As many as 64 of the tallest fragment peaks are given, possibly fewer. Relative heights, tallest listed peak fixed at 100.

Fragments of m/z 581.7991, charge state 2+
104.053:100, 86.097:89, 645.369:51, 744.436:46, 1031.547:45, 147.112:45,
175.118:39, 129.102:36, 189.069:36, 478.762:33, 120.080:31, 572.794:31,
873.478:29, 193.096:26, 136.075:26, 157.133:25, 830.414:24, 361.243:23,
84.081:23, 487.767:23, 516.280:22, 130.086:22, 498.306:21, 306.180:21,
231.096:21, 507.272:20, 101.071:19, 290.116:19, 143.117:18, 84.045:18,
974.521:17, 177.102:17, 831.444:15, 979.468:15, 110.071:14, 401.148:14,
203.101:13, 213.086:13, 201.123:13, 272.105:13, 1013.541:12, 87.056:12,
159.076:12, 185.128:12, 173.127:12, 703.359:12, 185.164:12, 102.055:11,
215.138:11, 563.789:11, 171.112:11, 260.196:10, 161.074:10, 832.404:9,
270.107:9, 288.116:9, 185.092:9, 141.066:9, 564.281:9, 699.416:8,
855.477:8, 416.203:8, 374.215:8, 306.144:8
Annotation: 147.112 y1 +K; 260.196 y2 +L; 361.243 y3 +T; 498.306 y4 +H; 645.369 y5 +F; 744.436 y6 +V; 873.478 y7 +E; 974.521 y8 +T; 487.767 y8^2+; 1031.547 y9 +G; 516.280 y9^2+; 189.069 b2 +MG; 290.116 b3 +T; 129.102 y1-18; 130.086 y1-17; 478.762 y8-18^2+; 1013.541 y9-18; 507.272 y9-18^2+; 272.105 b3-18; 401.148 b4-18; 161.074 a2; 572.794 p-18^2+; 141.066 GT-18 internal; 159.076 GT internal; 203.101 TE-28 internal; 213.086 TE-18 internal; 215.138 TL internal; 231.096 TE internal; 270.107 GTE-18 internal; 288.116 GTE internal; 84.045 immonium E-18; 84.081 immonium K-17; 86.097 immonium L/I; 102.055 immonium E; 104.053 immonium M; 110.071 immonium H; 120.080 immonium F
Top hit: MGTEVFHTLK
P(correct): 99%
Not ruled out: none
Monoisotopic mass: 1161.5852 Da
Share of listed intensity explained: 70%
Cleavages seen: 9 of 9
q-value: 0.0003
Observed mass: 1161.584 Da
Residues whose order the peaks leave open: none

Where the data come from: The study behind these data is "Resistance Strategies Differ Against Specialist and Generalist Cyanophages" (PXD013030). Sample conditions: organism: Synechococcus; treatment: cyanophage infection. Cleaved with trypsin. Spectra were acquired by HCD fragmentation; the instrument was Q Exactive.